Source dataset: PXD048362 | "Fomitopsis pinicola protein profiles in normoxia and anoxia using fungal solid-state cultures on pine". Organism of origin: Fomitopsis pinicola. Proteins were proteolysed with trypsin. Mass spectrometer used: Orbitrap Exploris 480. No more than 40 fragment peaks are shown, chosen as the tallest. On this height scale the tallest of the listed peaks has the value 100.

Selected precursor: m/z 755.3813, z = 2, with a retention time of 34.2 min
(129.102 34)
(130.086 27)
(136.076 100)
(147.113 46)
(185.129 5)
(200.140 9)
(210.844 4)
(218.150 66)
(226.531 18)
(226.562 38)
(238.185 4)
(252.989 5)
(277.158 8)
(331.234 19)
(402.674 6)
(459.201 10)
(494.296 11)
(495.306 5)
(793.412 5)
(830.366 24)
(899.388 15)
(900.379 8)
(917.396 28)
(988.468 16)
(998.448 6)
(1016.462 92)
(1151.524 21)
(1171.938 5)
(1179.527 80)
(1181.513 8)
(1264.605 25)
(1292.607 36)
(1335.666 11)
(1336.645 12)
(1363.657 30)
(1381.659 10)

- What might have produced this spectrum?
  (ac)-ATQSREDSVYLAK (secure, 99%)

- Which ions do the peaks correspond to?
  m/z 129.102: y1-H2O
m/z 130.086: y1-NH3
m/z 136.076: Imm-Y
m/z 147.113: y1
m/z 185.129: internal LA
m/z 200.140: y2-H2O
m/z 218.150: y2
m/z 331.234: y3
m/z 459.201: b8(2+)
m/z 494.296: y4
m/z 830.366: b7
m/z 899.388: b8-H2O
m/z 917.396: b8
m/z 988.468: a9
m/z 998.448: b9-H2O
m/z 1016.462: b9
m/z 1151.524: a10
m/z 1179.527: b10
m/z 1292.607: b11
m/z 1363.657: b12

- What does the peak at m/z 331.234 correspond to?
  Assignment for m/z 331.234: y3, i.e. the last 3 residues (LAK), charge 1+.

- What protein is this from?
  14-3-3 domain-containing protein (FOMPIDRAFT_1031284, S8E5Z7, Fomitopsis schrenkii), residues 2 to 14.